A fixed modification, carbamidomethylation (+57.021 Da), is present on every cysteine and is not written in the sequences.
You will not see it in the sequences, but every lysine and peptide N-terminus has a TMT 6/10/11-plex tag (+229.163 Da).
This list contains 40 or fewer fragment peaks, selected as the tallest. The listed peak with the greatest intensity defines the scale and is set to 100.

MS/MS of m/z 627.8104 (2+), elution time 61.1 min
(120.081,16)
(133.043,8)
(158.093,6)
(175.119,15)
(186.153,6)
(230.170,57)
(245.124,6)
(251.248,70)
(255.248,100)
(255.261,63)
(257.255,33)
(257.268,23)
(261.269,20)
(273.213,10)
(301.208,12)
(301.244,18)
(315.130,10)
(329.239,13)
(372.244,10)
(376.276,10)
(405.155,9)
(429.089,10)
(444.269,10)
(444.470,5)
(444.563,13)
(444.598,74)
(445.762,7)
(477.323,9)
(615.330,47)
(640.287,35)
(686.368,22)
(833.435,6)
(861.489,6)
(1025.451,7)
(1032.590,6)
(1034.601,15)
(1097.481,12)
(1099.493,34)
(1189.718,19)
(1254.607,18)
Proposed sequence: AAQDAFCSR [99%]
Mods: only the fixed ones | Chemical formula: C49[13C]4H84N15[15N]O17S | Theoretical neutral mass: 1253.6026 Da | Precursor error: +2.9 ppm | Intensity explained: 33% | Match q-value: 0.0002 | Neutral mass: 1253.606 Da | Order not fixed by the main ion series: Q3-D4, C7-S8
Peak labels:
(120.081,16) = imm(F)
(133.043,8) = imm(C(cam))
(158.093,6) = y1-NH3
(175.119,15) = y1
(186.153,6) = unassigned
(230.170,57) = cleaved tag
(245.124,6) = y2-NH3
(251.248,70) = unassigned
(255.248,100) = unassigned
(255.261,63) = unassigned
(257.255,33) = unassigned
(257.268,23) = unassigned
(261.269,20) = unassigned
(273.213,10) = a1
(301.208,12) = b1
(301.244,18) = unassigned
(315.130,10) = int. AQD
(329.239,13) = unassigned
(372.244,10) = b2
(376.276,10) = unassigned
(405.155,9) = y3-NH3
(429.089,10) = unassigned
(444.269,10) = unassigned
(444.470,5) = unassigned
(444.563,13) = unassigned
(444.598,74) = unassigned
(445.762,7) = unassigned
(477.323,9) = unassigned
(615.330,47) = b4
(640.287,35) = y5
(686.368,22) = b5
(833.435,6) = b6
(861.489,6) = unassigned
(1025.451,7) = unassigned
(1032.590,6) = unassigned
(1034.601,15) = unassigned
(1097.481,12) = unassigned
(1099.493,34) = unassigned
(1189.718,19) = unassigned
(1254.607,18) = parent

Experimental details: The sample originates from Cyprinodon variegatus. Recorded for this sample: run type: fraction series; material: liver; sex: male; TMT mix: 5 ethinyl estradiol 100 ng/L pools and 5 solvent control (DMSO) pools; time: 7 days exposure. The proteins had been digested by trypsin. The spectra were recorded on LTQ Orbitrap Elite.